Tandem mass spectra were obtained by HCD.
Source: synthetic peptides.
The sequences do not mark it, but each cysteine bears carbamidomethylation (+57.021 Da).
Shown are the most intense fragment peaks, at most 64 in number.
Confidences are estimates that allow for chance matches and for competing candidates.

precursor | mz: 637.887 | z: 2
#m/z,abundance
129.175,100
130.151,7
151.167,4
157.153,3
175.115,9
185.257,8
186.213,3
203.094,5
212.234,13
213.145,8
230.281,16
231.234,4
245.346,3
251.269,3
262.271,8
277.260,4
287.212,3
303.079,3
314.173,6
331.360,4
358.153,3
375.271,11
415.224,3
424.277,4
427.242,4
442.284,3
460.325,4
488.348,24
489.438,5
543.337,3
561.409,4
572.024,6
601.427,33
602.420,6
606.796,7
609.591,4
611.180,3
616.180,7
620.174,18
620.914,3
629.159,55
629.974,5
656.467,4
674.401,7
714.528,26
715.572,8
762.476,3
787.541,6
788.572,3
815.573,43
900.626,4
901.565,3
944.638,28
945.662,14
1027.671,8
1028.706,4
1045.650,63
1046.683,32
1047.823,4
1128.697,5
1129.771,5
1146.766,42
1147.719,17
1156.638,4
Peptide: KTTETLIILSR
Confidence: about even
Observed mass: 1273.759 Da
Labelled peaks:
314.173	b3-NH3+